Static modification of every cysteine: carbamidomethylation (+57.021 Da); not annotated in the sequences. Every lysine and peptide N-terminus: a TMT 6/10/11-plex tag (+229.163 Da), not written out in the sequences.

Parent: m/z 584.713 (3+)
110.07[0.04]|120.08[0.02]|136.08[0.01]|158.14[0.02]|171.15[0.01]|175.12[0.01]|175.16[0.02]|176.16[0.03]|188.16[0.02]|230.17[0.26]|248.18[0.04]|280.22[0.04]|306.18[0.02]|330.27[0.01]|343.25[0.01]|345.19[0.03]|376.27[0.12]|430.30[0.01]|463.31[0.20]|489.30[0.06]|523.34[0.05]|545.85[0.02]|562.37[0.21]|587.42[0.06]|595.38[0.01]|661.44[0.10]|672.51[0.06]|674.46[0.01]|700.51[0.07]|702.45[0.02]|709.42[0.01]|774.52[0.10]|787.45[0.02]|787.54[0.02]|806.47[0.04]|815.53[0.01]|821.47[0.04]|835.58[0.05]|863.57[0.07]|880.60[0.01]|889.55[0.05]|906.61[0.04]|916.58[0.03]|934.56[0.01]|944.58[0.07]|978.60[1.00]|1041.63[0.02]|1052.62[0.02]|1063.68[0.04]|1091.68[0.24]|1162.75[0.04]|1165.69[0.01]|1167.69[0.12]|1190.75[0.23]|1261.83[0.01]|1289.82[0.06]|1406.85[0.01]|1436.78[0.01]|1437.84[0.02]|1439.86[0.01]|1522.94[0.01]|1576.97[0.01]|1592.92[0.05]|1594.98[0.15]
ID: KLYDIVVSK, 99%
Chemical formula: C74[13C]12H145N14[15N]3O20 | Theoretical neutral mass: 1751.1165 Da | Intensity explained: 71% | Bond coverage: 8 of 8 | Source protein: Large ribosomal subunit protein uL23 N-terminal domain-containing protein (NEMVEDRAFT_v1g160446, A7RM97) | Position in protein: 113-121
Peaks accounted for:
110.07[0.04] ?|120.08[0.02] ?|136.08[0.01] Imm-Y|158.14[0.02] ?|171.15[0.01] ?|175.12[0.01] ?|175.16[0.02] ?|176.16[0.03] ?|188.16[0.02] ?|230.17[0.26] tag ion|248.18[0.04] ?|280.22[0.04] ?|306.18[0.02] ?|330.27[0.01] ?|343.25[0.01] ?|345.19[0.03] ?|376.27[0.12] y1|430.30[0.01] ?|463.31[0.20] y2|489.30[0.06] ?|523.34[0.05] ?|545.85[0.02] ?|562.37[0.21] y3|587.42[0.06] b1|595.38[0.01] ?|661.44[0.10] y4|672.51[0.06] a2|674.46[0.01] ?|700.51[0.07] b2|702.45[0.02] ?|709.42[0.01] ?|774.52[0.10] y5|787.45[0.02] ?|787.54[0.02] ?|806.47[0.04] ?|815.53[0.01] ?|821.47[0.04] ?|835.58[0.05] a3|863.57[0.07] b3|880.60[0.01] ?|889.55[0.05] y6|906.61[0.04] ?|916.58[0.03] ?|934.56[0.01] ?|944.58[0.07] ?|978.60[1.00] b4|1041.63[0.02] ?|1052.62[0.02] y7|1063.68[0.04] a5|1091.68[0.24] b5|1162.75[0.04] a6|1165.69[0.01] y8|1167.69[0.12] ?|1190.75[0.23] b6|1261.83[0.01] a7|1289.82[0.06] b7|1406.85[0.01] ?|1436.78[0.01] ?|1437.84[0.02] ?|1439.86[0.01] ?|1522.94[0.01] ?|1576.97[0.01] ?|1592.92[0.05] ?|1594.98[0.15] ?

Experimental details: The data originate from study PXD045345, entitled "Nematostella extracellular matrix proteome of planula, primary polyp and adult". Organism: Nematostella vectensis. Conditions of this sample: material: decellularized mesoglea (extracellular matrix). Proteins were cut into peptides with trypsin. For these measurements the instrument was Q Exactive.